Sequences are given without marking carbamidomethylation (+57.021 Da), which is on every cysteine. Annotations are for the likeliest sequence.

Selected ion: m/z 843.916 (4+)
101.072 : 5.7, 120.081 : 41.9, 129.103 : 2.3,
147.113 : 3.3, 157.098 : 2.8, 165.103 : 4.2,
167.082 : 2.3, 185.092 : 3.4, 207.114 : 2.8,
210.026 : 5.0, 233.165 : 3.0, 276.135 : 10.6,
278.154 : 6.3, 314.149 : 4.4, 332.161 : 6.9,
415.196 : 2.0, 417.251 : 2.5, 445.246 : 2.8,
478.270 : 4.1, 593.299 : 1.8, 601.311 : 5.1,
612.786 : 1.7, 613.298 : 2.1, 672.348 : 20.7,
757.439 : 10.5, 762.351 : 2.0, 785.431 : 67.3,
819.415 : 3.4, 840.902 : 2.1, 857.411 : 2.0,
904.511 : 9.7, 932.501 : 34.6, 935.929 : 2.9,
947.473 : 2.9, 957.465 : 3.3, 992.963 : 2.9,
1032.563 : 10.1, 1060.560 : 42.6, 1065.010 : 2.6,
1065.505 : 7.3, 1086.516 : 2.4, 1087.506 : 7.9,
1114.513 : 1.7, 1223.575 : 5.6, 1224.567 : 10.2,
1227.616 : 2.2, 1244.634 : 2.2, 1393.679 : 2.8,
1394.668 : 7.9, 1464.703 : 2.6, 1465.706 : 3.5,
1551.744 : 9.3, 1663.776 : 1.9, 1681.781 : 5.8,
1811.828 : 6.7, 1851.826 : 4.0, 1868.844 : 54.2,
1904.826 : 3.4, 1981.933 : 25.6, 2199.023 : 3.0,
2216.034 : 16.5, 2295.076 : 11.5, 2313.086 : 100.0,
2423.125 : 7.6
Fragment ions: {"y21": 2313.09, "b7": 785.43, "y17": 1868.84, "b9": 1060.56, "F immonium": 120.08, "b8": 932.50, "y18": 1981.93, "b6": 672.35, "y20": 2216.03, "y21-H2O": 2295.08, "internal-FQ": 276.14, "a7": 757.44, "a9": 1032.56, "a8": 904.51, "y14": 1551.74, "y22-H2O": 2423.13, "internal-PSF": 332.16, "y16": 1811.83, "y2": 278.15, "Q immonium": 101.07, "y10": 1223.58, "b5": 601.31, "internal-PSF-H2O": 314.15, "y4": 478.27, "y17-NH3": 1851.83, "y13 13C": 1465.71, "internal-PS": 185.09, "y8": 957.47, "y1": 147.11, "y20-NH3": 2199.02, "y12": 1393.68, "internal-PSFL": 445.25, "internal-PS-CO": 157.10, "y19^2": 1065.01, "y13": 1464.70, "y9": 1086.52, "internal-PS-H2O": 167.08, "y1-H2O": 129.10, "b11-NH3": 1227.62, "b11": 1244.63, "y15^2": 840.90, "y15-NH3": 1663.78}
Call: FRAPEALFQPSFLGMESAGIHETTYNSIMK
Assignment confidence: secure, 99%
Formula: C152H230N38O45S2; Intensity explained: 87%; Cleavages seen: 20 of 29; Residues the ladder does not order: F1-E5, G19-I20, T23-N26, S27-I28

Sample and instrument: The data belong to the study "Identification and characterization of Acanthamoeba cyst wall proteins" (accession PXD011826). Biological source: Acanthamoeba castellanii str. Neff. Proteomic identification of cyst wall proteins of Acanthamoeba castellanii from purified mature cyst walls. Biological replicates were digested in solution or in gel with trypsin or chymotrypsin and analysed by LC-MS/MS to identify lectin families. Enzyme: trypsin.